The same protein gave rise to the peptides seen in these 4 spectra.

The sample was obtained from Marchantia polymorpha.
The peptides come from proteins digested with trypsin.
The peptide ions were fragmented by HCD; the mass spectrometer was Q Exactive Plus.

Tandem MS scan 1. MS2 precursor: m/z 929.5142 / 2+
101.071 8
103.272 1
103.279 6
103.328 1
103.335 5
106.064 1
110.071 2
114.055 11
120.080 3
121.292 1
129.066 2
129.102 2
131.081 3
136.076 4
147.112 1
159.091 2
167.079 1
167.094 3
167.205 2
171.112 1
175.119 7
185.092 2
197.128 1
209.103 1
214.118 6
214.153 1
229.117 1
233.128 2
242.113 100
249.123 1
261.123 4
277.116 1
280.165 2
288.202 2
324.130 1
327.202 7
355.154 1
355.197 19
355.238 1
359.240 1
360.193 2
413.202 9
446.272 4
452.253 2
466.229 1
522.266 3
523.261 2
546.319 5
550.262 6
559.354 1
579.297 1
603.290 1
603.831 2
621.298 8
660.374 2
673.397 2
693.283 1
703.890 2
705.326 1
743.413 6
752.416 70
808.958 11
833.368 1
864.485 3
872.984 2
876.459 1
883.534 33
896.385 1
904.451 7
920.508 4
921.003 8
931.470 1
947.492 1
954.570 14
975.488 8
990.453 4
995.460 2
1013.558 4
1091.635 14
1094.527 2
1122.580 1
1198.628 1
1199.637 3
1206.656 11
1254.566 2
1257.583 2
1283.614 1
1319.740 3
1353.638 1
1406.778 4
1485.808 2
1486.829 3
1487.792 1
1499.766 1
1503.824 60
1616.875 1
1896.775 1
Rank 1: [Acetyl]-AQIPSLDHAPINLSALR
Posterior probability: 0.99
Marked peaks: y1 (175.119); y2 (288.202); y3 (359.240); y4 (446.272); y5 (559.354); y6 (673.397); y8 (883.534); y9 (954.570); y10 (1091.635); y10++ (546.319); y11 (1206.656); y11++ (603.831); y12 (1319.740); y12++ (660.374); y13 (1406.778); y13++ (703.890); y14 (1503.824); y14++ (752.416); y15++ (808.958); y16++ (872.984); b1 (114.055); b2 (242.113); b3 (355.197); b4 (452.253); b8 (904.451); b9 (975.488); y14-H2O (1485.808); y14-H2O++ (743.413); a2 (214.118); a3 (327.202); a8 (876.459); a9 (947.492); prec-H2O++ (920.508); prec-NH3++ (921.003); internal PS (185.092); internal HA (209.103); internal LD (229.117); internal DHA (324.130); internal PSLD (413.202); internal PSLDH (550.262); internal PSLDHA (621.298); Imm-Q (101.071); Imm-H (110.071)

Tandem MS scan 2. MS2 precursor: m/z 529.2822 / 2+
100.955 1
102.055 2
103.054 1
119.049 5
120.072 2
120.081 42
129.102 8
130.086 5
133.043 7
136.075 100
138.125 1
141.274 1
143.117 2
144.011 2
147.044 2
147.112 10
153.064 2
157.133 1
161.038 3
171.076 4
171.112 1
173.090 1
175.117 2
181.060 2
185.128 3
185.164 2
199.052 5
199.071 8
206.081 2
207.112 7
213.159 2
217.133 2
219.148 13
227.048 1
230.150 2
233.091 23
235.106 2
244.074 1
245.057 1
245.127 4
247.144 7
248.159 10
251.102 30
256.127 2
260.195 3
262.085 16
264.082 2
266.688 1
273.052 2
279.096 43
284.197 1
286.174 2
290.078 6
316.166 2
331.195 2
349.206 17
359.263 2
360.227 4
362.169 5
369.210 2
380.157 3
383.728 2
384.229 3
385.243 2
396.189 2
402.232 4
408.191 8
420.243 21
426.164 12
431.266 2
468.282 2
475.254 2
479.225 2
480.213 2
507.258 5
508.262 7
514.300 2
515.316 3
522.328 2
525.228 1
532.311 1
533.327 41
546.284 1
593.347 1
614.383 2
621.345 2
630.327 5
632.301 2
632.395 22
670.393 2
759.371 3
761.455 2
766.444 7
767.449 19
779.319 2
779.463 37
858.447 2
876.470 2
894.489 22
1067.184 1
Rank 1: YDFVIATTK
Posterior probability: 0.99
Marked peaks: y1 (147.112); y2 (248.159); y3 (349.206); y4 (420.243); y5 (533.327); y6 (632.395); y7 (779.463); y8 (894.489); b2 (279.096); b3 (426.164); b4 (525.228); y1-H2O (129.102); y1-NH3 (130.086); y2-H2O (230.150); y3-H2O (331.195); y4-H2O (402.232); y5-H2O (515.316); y6-H2O (614.383); y7-H2O (761.455); a2 (251.102); internal IA-CO (157.133); internal AT (173.090); internal IA (185.128); internal VI-CO (185.164); internal VI (213.159); internal FV-CO (219.148); internal FV (247.144); internal VIA (284.197); internal IAT (286.174); internal FVI (360.227); internal DFV (362.169); internal VIAT (385.243); internal FVIA (431.266); internal DFVI (475.254); Imm-F (120.081); Imm-Y (136.075)

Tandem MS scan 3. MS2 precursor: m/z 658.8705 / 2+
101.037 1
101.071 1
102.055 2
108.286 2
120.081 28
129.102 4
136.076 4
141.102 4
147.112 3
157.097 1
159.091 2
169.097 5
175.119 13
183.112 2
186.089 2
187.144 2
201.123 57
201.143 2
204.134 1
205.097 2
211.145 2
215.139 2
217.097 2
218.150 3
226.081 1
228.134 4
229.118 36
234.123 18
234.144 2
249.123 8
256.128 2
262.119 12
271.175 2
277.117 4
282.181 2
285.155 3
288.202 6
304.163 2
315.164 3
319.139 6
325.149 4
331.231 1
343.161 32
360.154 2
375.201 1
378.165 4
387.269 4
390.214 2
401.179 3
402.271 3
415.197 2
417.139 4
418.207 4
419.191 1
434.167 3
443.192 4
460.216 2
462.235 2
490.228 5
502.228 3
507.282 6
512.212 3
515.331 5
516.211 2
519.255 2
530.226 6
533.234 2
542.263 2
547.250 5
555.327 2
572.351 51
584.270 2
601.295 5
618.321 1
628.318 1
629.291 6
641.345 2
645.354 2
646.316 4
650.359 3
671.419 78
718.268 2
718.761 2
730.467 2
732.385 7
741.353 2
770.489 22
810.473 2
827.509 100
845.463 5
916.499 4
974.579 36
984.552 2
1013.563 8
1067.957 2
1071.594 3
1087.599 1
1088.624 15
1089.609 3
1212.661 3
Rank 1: DLNFGVVGQVLR
Posterior probability: 0.99
Marked peaks: y1 (175.119); y2 (288.202); y3 (387.269); y4 (515.331); y5 (572.351); y6 (671.419); y7 (770.489); y8 (827.509); y9 (974.579); y10 (1088.624); b2 (229.118); b3 (343.161); b4 (490.228); b5 (547.250); b6 (646.316); y2-NH3 (271.175); y5-NH3 (555.327); y8-NH3 (810.473); y10-NH3 (1071.594); b3-H2O (325.149); b5-NH3 (530.226); b6-NH3 (629.291); a2 (201.123); a3 (315.164); a4 (462.235); a5 (519.255); a6 (618.321); prec-NH3++ (650.359); internal GV-CO (129.102); internal GV (157.097); internal FG (205.097); internal LN (228.134); internal NF-CO (234.123); internal NF (262.119); internal VGQ (285.155); internal FGV (304.163); internal NFG (319.139); internal LNF (375.201); internal NFGV (418.207); Imm-Q (101.071); Imm-F (120.081)

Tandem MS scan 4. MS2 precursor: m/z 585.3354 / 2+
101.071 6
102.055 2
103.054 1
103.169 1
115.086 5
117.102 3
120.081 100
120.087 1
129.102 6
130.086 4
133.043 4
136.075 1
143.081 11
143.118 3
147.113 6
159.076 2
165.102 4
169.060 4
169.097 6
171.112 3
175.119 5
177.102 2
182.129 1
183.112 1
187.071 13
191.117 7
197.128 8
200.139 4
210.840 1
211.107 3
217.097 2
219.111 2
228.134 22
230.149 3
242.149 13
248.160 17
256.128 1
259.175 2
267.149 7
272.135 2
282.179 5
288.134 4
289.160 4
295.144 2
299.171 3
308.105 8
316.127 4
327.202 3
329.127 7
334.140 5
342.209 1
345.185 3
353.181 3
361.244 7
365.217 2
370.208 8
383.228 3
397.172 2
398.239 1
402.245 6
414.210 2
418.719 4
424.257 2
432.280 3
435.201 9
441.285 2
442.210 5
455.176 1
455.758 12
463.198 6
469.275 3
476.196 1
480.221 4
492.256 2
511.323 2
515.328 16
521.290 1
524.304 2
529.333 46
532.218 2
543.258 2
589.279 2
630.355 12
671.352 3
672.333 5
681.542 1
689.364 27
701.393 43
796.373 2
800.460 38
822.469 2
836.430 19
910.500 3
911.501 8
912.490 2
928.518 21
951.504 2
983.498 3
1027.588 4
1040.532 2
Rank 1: AAVQVADILNR
Posterior probability: 0.99
Marked peaks: y1 (175.119); y2 (289.160); y3 (402.245); y4 (515.328); y5 (630.355); y6 (701.393); y7 (800.460); y8 (928.518); y9 (1027.588); b2 (143.081); b3 (242.149); b4 (370.208); b5 (469.275); y2-NH3 (272.135); y8-H2O (910.500); y8-NH3 (911.501); y8-H2O++ (455.758); b4-NH3 (353.181); a2 (115.086); internal AVQ (299.171); internal VQV (327.202); internal AVQV (398.239); Imm-Q (101.071)
Probably mixed in: EGFFC[Carbamidomethyl]PAITK [z=2] - y1 (147.113); b2 (187.071); y2 (248.160); b3 (334.140); y3 (361.244); y4 (432.280); y5 (529.333); y6 (689.364); y7 (836.430); y8 (983.498)

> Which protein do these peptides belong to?
SM/Sec1-family protein (Mp_4g15500, A0AAF6BA78).

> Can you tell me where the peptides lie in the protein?
AQIPSLDHAPINLSALR (2-18), AAVQVADILNR (198-208), DLNFGVVGQVLR (296-307), YDFVIATTK (583-591).

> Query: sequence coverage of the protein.
49 of 606 residues covered (8%).